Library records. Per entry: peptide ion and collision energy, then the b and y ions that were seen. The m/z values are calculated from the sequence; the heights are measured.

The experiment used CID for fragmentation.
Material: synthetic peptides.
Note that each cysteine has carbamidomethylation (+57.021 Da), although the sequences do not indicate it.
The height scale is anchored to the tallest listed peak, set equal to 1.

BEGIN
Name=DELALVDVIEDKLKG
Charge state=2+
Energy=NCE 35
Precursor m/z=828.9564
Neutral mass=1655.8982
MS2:
m/z 1016.562, intensità 1.00 "y9"
m/z 1115.631, intensità 0.83 "y10"
m/z 901.535, intensità 0.46 "y8"
m/z 1228.715, intensità 0.39 "y11"
m/z 802.467, intensità 0.38 "y7"
m/z 429.198, intensità 0.36 "b4"
m/z 358.161, intensità 0.34 "b3"
m/z 1453.778, intensità 0.33 "b13"
m/z 542.282, intensità 0.32 "b5"
m/z 689.383, intensità 0.25 "y6"
m/z 641.350, intensità 0.23 "b6"
m/z 650.380, intensità 0.19 "y12++"
m/z 756.377, intensità 0.19 "b7"
m/z 771.443, intensità 0.19 "y14++"
m/z 445.313, intensità 0.18 "y4"
m/z 855.446, intensità 0.17 "b8"
m/z 1299.752, intensità 0.17 "y12"
m/z 560.340, intensità 0.15 "y5"
m/z 706.922, intensità 0.15 "y13++"
m/z 614.861, intensità 0.12 "y11++"
m/z 968.530, intensità 0.12 "b9"
m/z 245.077, intensità 0.10 "b2"
m/z 1097.573, intensità 0.10 "b10"
m/z 727.393, intensità 0.09 "b13++"
m/z 1212.599, intensità 0.06 "b11"
m/z 1340.694, intensità 0.06 "b12"
m/z 317.218, intensità 0.04 "y3"
m/z 508.785, intensità 0.03 "y9++"
m/z 558.319, intensità 0.03 "y10++"
m/z 1412.836, intensità 0.02 "y13"
m/z 670.851, intensità 0.01 "b12++"
END

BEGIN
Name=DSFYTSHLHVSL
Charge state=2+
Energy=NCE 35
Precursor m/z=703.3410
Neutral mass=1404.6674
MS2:
m/z 594.278, intensità 1.00 "b10++"
m/z 544.743, intensità 0.96 "b9++"
m/z 637.794, intensità 0.70 "b11++"
m/z 1088.480, intensità 0.36 "b9"
m/z 893.484, intensità 0.32 "y8"
m/z 645.828, intensità 0.27 "y11++"
m/z 602.311, intensità 0.22 "y10++"
m/z 792.436, intensità 0.20 "y7"
m/z 951.421, intensità 0.16 "b8"
m/z 1056.547, intensità 0.16 "y9"
m/z 1187.548, intensità 0.11 "b10"
m/z 455.261, intensità 0.10 "y4"
m/z 350.135, intensità 0.09 "b3"
m/z 568.345, intensità 0.09 "y5"
m/z 838.337, intensità 0.09 "b7"
m/z 528.777, intensità 0.07 "y9++"
m/z 219.134, intensità 0.05 "y2"
m/z 318.202, intensità 0.05 "y3"
m/z 513.198, intensità 0.04 "b4"
m/z 614.246, intensità 0.04 "b5"
m/z 1203.616, intensità 0.02 "y10"
m/z 447.246, intensità 0.01 "y8++"
END

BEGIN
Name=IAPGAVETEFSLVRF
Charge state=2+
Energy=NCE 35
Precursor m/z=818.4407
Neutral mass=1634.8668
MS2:
m/z 726.380, intensità 1.00 "y13++"
m/z 735.901, intensità 0.15 "b14++"
m/z 322.187, intensità 0.03 "y2"
m/z 998.531, intensità 0.03 "y8"
m/z 1127.573, intensità 0.03 "y9"
m/z 1314.694, intensità 0.03 "b13"
m/z 534.340, intensità 0.02 "y4"
m/z 621.372, intensità 0.02 "y5"
m/z 761.899, intensità 0.02 "y14++"
m/z 768.440, intensità 0.02 "y6"
m/z 1015.509, intensità 0.02 "b10"
m/z 1226.642, intensità 0.02 "y10"
m/z 509.308, intensità 0.01 "b6"
m/z 897.483, intensità 0.01 "y7"
END

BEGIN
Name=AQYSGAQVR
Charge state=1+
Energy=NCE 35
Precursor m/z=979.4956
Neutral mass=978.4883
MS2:
m/z 780.400, intensità 1.00 "y7"
m/z 805.384, intensità 0.84 "b8"
m/z 578.257, intensità 0.67 "b6"
m/z 706.315, intensità 0.63 "b7"
m/z 507.220, intensità 0.56 "b5"
m/z 530.305, intensità 0.46 "y5"
m/z 617.337, intensità 0.44 "y6"
m/z 473.283, intensità 0.19 "y4"
m/z 450.198, intensità 0.18 "b4"
m/z 363.166, intensità 0.14 "b3"
m/z 908.458, intensità 0.11 "y8"
m/z 402.246, intensità 0.10 "y3"
m/z 274.187, intensità 0.01 "y2"
END

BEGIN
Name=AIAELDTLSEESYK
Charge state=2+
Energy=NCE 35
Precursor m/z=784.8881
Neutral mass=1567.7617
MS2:
m/z 742.325, intensità 1.00 "y6"
m/z 1071.484, intensità 0.76 "y9"
m/z 827.451, intensità 0.46 "b8"
m/z 692.828, intensità 0.39 "y12++"
m/z 1184.568, intensità 0.36 "y10"
m/z 956.457, intensità 0.34 "y8"
m/z 855.409, intensità 0.29 "y7"
m/z 655.293, intensità 0.25 "y5"
m/z 1384.648, intensità 0.21 "y12"
m/z 714.367, intensità 0.20 "b7"
m/z 526.251, intensità 0.19 "y4"
m/z 397.208, intensità 0.16 "y3"
m/z 498.292, intensità 0.15 "b5"
m/z 385.208, intensità 0.14 "b4"
m/z 1172.568, intensità 0.14 "b11"
m/z 1313.611, intensità 0.14 "y11"
m/z 613.319, intensità 0.13 "b6"
m/z 914.483, intensità 0.13 "b9"
m/z 1043.526, intensità 0.07 "b10"
m/z 1259.600, intensità 0.06 "b12"
m/z 310.176, intensità 0.05 "y2"
m/z 256.166, intensità 0.03 "b3"
m/z 592.788, intensità 0.03 "y10++"
m/z 657.309, intensità 0.03 "y11++"
m/z 1422.663, intensità 0.03 "b13"
m/z 749.370, intensità 0.02 "y13++"
END

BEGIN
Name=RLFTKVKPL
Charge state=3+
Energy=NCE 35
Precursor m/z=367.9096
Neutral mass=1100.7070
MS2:
m/z 437.287, intensità 1.00 "b7++"
m/z 229.155, intensità 0.83 "y2"
m/z 518.309, intensità 0.74 "b4"
m/z 456.318, intensità 0.61 "y4"
m/z 417.261, intensità 0.43 "b3"
m/z 485.813, intensità 0.39 "b8++"
m/z 357.250, intensità 0.30 "y3"
m/z 270.192, intensità 0.22 "b2"
m/z 584.413, intensità 0.20 "y5"
m/z 292.710, intensità 0.17 "y5++"
m/z 745.472, intensità 0.17 "b6"
m/z 228.663, intensità 0.15 "y4++"
m/z 646.404, intensità 0.15 "b5"
m/z 343.234, intensità 0.13 "y6++"
m/z 373.240, intensità 0.09 "b6++"
m/z 323.705, intensità 0.04 "b5++"
m/z 132.102, intensità 0.02 "y1"
m/z 473.310, intensità 0.02 "y8++"
m/z 685.461, intensità 0.02 "y6"
END

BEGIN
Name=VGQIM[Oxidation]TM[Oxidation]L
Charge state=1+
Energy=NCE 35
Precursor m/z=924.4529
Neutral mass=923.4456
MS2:
m/z 793.358, intensità 1.00 "b7"
m/z 527.220, intensità 0.66 "y4"
m/z 545.275, intensità 0.62 "b5"
m/z 640.304, intensità 0.38 "y5"
m/z 646.323, intensità 0.37 "b6"
m/z 768.363, intensità 0.19 "y6"
m/z 825.384, intensità 0.19 "y7"
m/z 380.185, intensità 0.11 "y3"
m/z 285.156, intensità 0.07 "b3"
m/z 398.240, intensità 0.06 "b4"
m/z 279.137, intensità 0.04 "y2"
END

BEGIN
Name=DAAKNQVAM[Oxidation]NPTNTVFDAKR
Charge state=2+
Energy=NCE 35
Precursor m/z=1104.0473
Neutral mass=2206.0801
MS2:
m/z 1046.534, intensità 1.00 "y19++"
m/z 1148.606, intensità 0.75 "y10"
m/z 1480.721, intensità 0.38 "y13"
m/z 1262.649, intensità 0.33 "y11"
m/z 374.251, intensità 0.25 "y3"
m/z 911.449, intensità 0.21 "y16++"
m/z 1833.844, intensità 0.21 "b17"
m/z 636.346, intensità 0.17 "y5"
m/z 975.497, intensità 0.17 "y17++"
m/z 1011.015, intensità 0.17 "y18++"
m/z 1059.489, intensità 0.17 "b10"
m/z 1409.684, intensità 0.17 "y12"
m/z 727.373, intensità 0.12 "b7"
m/z 836.462, intensità 0.12 "y7"
m/z 1579.790, intensità 0.12 "y14"
m/z 735.415, intensità 0.08 "y6"
m/z 945.446, intensità 0.08 "b9"
m/z 950.505, intensità 0.08 "y8"
m/z 489.278, intensità 0.04 "y4"
m/z 798.410, intensità 0.04 "b8"
m/z 1051.553, intensità 0.04 "y9"
m/z 1571.748, intensità 0.04 "b15"
m/z 1707.848, intensità 0.04 "y15"
m/z 1821.891, intensità 0.04 "y16"
END